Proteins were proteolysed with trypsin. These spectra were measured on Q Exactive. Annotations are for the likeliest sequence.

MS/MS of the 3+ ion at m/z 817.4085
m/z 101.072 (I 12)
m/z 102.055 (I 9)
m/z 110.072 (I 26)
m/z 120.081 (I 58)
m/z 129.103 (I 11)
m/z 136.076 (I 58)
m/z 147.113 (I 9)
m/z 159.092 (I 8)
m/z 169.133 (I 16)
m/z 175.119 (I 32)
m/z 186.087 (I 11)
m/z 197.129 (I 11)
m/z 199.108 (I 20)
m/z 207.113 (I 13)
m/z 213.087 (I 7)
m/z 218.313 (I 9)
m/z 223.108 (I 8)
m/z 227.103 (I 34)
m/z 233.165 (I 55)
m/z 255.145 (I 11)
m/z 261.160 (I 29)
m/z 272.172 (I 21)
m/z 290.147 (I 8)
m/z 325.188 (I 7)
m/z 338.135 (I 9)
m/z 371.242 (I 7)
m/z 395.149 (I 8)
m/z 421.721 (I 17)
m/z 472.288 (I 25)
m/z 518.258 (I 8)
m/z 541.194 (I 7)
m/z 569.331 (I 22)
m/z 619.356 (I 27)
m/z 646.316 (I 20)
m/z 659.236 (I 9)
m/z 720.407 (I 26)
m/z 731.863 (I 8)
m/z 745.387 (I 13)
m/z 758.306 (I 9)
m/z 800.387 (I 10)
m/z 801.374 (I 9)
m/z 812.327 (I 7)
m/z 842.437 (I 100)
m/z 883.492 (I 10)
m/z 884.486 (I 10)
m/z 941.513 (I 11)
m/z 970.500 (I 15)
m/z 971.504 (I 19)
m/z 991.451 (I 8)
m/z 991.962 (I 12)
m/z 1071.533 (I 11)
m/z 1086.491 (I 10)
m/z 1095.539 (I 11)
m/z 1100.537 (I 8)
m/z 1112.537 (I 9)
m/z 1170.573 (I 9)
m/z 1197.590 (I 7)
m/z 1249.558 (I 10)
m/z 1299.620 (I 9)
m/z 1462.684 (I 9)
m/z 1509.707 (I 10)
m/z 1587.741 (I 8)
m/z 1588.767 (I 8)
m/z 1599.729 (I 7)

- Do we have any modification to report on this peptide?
  Negative.

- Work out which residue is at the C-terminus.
  Arginine, i.e. R.

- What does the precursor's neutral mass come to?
  2449.204 Da, where the mass equals 3 times (m/z − 1.00728).

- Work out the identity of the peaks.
  - Q immonium, 101.072
- E immonium, 102.055
- H immonium, 110.072
- F immonium, 120.081
- Y immonium, 136.076
- int(VP-28), 169.133
- y1, 175.119
- int(VP), 197.129
- a2, 233.165
- b2, 261.160
- y2, 290.147
- int(PVQ), 325.188
- y7^2+, 421.721
- y4, 518.258
- y5, 646.316
- y6, 745.387
- y7, 842.437
- y8, 941.513
- b8-17, 971.504
- y18^2+, 1095.539
- y10, 1170.573
- y11, 1299.620
- y12, 1462.684
- b12, 1509.707
- y13, 1599.729

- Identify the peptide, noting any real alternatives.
  #1 LFYSQIVHYENDVPVQVEDR (almost certain, 99%)

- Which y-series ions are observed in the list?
  y1, y2, y4, y5, y6, y7, y8, y10, y11, y12, y13 and y18.

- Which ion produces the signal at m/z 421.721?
  Assignment for m/z 421.721: y7^2+, i.e. the last 7 residues (PVQVEDR), charge 2+.

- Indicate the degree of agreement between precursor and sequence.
  The calculated m/z is 817.4044, so the error is +5.0 ppm.

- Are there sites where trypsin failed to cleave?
  None were missed.